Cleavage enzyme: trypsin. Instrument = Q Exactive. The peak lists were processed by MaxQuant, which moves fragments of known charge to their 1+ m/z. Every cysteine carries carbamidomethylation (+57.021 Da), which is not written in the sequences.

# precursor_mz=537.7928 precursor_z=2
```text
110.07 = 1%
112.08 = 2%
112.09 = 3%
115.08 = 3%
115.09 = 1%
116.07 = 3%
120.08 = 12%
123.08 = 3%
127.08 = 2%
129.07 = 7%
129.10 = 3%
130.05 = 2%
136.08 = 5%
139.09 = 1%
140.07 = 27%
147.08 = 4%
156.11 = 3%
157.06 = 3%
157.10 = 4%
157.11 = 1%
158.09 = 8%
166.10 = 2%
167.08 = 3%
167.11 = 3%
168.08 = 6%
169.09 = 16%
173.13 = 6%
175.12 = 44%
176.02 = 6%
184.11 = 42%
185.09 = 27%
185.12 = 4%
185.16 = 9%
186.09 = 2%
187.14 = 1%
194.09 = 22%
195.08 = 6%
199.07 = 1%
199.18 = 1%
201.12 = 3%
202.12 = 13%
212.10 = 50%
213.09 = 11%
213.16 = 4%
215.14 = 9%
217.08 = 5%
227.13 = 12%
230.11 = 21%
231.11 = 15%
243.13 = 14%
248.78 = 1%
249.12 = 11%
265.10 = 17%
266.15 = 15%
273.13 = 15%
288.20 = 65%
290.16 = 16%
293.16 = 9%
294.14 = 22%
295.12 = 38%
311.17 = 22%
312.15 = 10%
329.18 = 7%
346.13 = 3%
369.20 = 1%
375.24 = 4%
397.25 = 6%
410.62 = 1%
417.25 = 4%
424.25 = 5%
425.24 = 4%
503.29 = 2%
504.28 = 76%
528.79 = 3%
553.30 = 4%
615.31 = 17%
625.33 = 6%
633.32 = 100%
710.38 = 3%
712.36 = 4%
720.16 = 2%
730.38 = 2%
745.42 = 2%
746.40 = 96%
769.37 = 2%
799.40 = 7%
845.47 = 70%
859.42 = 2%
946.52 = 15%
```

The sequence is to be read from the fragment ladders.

Taking the precursor at m/z 537.7928 with its charge of 2+, we get a neutral mass of 1073.571 Da.

The y ladder begins at 19.018 (water plus a proton) and is read from the C-terminus:
y1 175.12: +156.10 = R
y2 288.20: +113.08 = L/I
y3 417.25: +129.05 = a mass that would fit E
y4 504.28: +87.03 = S
y5 633.32: +129.04 = E
y6 746.40: +113.08 = L/I
y7 845.47: +99.07 = V
y8 946.52: +101.05 = T
Delta mass, final y ion to intact peptide (MH+): 128.06 = Q

b ladder, starting at 1.007 for a proton, read from the N-terminus:
b2 230.11: +229.10 = possibly Q + T (order not shown)
b3 329.18: +99.07 = V

Partial sequence: QTVLES[129.05 Da]LR. L = Leu or Ile.

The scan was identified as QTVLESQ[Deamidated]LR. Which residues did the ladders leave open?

129.05 Da is Q[Deamidated], whose residues add up to 129.043.
The whole peptide comes to 1073.572 Da, against 1073.571 measured.

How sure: 99%
Assigned peaks: 175.12 (y1), 288.20 (y2), 417.25 (y3), 504.28 (y4), 633.32 (y5), 746.40 (y6), 845.47 (y7), 946.52 (y8), 230.11 (b2), 329.18 (b3), 157.11 (y1-H2O), 158.09 (y1-NH3), 615.31 (y5-H2O), 212.10 (b2-H2O), 213.09 (b2-NH3), 311.17 (b3-H2O), 312.15 (b3-NH3), 424.25 (b4-H2O), 425.24 (b4-NH3), 553.30 (b5-H2O), 769.37 (b7-H2O), 202.12 (a2), 528.79 (prec-H2O²⁺), 173.13 (internal-TV-CO), 185.16 (internal-VL-CO), 199.07 (internal-ES-H2O), 201.12 (internal-TV), 213.16 (internal-VL), 215.14 (internal-LE-CO), 217.08 (internal-ES), 243.13 (internal-LE), 112.09 (imm. R-NH3)